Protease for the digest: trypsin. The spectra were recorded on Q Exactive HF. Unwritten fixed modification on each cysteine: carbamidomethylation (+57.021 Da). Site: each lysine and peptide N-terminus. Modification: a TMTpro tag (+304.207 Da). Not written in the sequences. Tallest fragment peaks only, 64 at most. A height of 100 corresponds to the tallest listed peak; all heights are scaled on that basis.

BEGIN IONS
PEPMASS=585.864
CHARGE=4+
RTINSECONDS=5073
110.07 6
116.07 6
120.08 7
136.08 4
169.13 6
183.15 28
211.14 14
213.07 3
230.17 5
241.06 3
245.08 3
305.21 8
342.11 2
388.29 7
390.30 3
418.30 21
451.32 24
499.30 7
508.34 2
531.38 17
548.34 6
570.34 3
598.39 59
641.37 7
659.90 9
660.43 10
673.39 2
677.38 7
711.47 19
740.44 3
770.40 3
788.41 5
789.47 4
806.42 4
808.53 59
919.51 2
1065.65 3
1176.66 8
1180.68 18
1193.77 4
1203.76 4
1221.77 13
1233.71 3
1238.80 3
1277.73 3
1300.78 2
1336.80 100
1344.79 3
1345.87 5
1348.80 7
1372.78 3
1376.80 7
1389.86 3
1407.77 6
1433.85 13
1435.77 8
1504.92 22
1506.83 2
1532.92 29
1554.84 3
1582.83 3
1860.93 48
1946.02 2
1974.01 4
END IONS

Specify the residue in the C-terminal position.
Lysine, written K.

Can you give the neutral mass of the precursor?
That works out to 2339.427 Da: (m/z − 1.00728) × 4.

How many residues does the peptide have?
Number of residues: 12.

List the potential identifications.
1. LLEEKDPVPLFK [0.99]

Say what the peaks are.
120.08 -> imm. F; 183.15 -> int PL-CO; 211.14 -> int PL; 305.21 -> tag ion; 390.30 -> a1+; 418.30 -> b1+; 451.32 -> y1+; 531.38 -> b2+; 548.34 -> int KD; 598.39 -> y2+; 659.90 -> b6-H2O++; 660.43 -> b3+; 677.38 -> int EKD; 711.47 -> y3+; 789.47 -> b4+; 806.42 -> int EEKD; 808.53 -> y4+; 1193.77 -> a5+; 1203.76 -> b5-H2O+; 1221.77 -> b5+; 1336.80 -> b6+; 1433.85 -> b7+; 1504.92 -> a8+; 1532.92 -> b8+

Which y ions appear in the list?
y1, y2, y3 and y4.

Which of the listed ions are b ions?
b1, b2, b3, b4, b5, b6, b7 and b8.

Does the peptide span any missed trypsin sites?
1, namely after K5.

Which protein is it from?
Large ribosomal subunit protein bL28m (Mrpl28, A6HD89), residues 217 to 228.